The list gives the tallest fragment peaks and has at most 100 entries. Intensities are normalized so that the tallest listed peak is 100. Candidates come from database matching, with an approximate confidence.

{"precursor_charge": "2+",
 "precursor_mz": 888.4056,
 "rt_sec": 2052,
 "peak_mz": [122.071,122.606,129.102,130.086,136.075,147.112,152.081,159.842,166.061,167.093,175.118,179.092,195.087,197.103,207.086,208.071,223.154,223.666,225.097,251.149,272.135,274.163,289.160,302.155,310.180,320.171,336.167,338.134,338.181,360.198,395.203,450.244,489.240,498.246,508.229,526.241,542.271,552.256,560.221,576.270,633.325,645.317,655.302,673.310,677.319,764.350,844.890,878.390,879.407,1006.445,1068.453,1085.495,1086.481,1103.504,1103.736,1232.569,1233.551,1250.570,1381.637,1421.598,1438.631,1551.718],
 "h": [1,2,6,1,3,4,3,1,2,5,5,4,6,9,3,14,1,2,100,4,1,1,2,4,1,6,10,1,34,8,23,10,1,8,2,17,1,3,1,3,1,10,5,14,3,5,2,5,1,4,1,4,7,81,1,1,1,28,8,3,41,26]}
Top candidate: SHLGMFPQNSTSEANR, probability 99%
Elemental formula: C73H114N24O26S | Theoretical neutral mass: 1774.8057 Da | Mass error: -5.1 ppm | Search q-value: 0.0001 | Taxon: Mus musculus | Precursor neutral mass: 1774.797 Da | Order taken from the database: none
Peak assignments:
* 225.097 = b2
* 1103.504 = y10
* 1438.631 = y13
* 338.181 = b3
* 1250.570 = y11
* 1551.718 = y14
* 395.203 = b4
* 526.241 = b5
* 673.310 = b6
* 645.317 = a6
* 197.103 = a2
* 360.198 = y3
* 498.246 = a5
* 1086.481 = y10-NH3
* 320.171 = b3-H2O
* 175.118 = y1
* 764.350 = y7
* 878.390 = y8
* 655.302 = b6-H2O
* 1006.445 = y9
* 251.149 = internal HL
* 1085.495 = y10-H2O
* 302.155 = internal LGM
* 576.270 = y5
* 552.256 = y10^2
* 1421.598 = y13-NH3
* 207.086 = b2-H2O
* 677.319 = y6
* 508.229 = b5-H2O
* 844.890 = y15^2
* 289.160 = y2
* 879.407 = precursor-H2O^2
* 489.240 = y4
* 1232.569 = y11-H2O
* 272.135 = y2-NH3
* 223.154 = internal HL-CO
* 1233.551 = y11-NH3

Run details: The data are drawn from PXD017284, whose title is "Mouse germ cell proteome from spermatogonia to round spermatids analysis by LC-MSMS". Species: Mus musculus. Sample details: material: male germ cells; fraction: fraction 3. Cleaved with trypsin. Fragmentation was carried out by HCD, with Q Exactive HF as the instrument.